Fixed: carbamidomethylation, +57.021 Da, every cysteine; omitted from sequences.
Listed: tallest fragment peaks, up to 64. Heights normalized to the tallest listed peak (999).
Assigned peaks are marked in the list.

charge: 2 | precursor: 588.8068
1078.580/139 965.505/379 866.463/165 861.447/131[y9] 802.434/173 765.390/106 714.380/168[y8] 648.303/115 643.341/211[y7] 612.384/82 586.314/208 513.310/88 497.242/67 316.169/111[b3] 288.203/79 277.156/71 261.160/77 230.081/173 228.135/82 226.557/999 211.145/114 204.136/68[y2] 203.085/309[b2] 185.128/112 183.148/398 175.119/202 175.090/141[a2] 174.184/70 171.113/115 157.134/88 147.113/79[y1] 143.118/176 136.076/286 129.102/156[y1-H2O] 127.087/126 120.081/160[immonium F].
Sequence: AMLFAGPPSTGK
How sure: confident, 99%
Alternative assignments: none
Modifications: none | Error: -1.6 ppm | Bonds covered: 6 of 11 | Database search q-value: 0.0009 | Neutral mass: 1175.599 Da | Order not fixed by the main ion series: A1-M2, G6-T10

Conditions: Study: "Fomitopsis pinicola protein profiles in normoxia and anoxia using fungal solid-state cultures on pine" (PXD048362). The sample under study is from Fomitopsis pinicola. Peptides were produced with trypsin as the protease. Which instrument? Orbitrap Exploris 480.